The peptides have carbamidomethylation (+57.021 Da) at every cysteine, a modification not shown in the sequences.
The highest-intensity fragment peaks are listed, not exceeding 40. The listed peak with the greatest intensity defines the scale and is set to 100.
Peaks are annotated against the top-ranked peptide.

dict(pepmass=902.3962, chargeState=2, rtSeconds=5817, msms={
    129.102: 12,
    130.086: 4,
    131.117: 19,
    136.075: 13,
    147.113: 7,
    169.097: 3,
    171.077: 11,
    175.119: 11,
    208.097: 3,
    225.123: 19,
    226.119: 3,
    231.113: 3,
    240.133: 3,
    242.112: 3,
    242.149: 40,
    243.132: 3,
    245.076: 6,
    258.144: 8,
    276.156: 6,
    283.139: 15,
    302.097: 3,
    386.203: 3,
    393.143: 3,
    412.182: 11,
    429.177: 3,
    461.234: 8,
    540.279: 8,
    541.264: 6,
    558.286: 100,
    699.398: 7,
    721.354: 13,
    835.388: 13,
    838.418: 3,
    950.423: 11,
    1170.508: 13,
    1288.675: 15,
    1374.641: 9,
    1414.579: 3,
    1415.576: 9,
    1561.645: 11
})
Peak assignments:
147.113	y1 +K
276.156	y2 +E
461.234	y4 +GQ
558.286	y5 +P
721.354	y6 +Y
835.388	y7 +N
950.423	y8 +D
1170.508	y10 +GY
1414.579	y12 +DE
1561.645	y13 +F
242.149	b2 +IQ
129.102	y1-H2O
130.086	y1-NH3
258.144	y2-H2O
386.203	y3-H2O
540.279	y5-H2O
541.264	y5-NH3
225.123	b2-NH3
245.076	int(DE)
283.139	int(PGQ)
302.097	int(DEG)
393.143	int(YDN)
412.182	int(PGQE)
136.075	immonium Y
1415.576	y12 M+1
Call: IQFDEGYDNYPGQEK isolated at M+1
Match confidence: 90%
Modifications: none; Formula: C80H111N19O29; Bond coverage: 10 of 14; Protein match: Small ribosomal subunit protein mS31 (MRPS31, Q92665); Residues: 226-240; Stretches of unproven order: I1-Q2, D4-E5, G6-Y7, G12-Q13

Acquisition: The sample is from Homo sapiens. Sample details: material: colon mucosa biopsy; clinical group: rheumatoid arthritis, gastrointestinal healthy; method: label-free LC-MS/MS, Q Exactive Plus, positive DDA. Proteins were cut into peptides with trypsin. Fragmentation | HCD.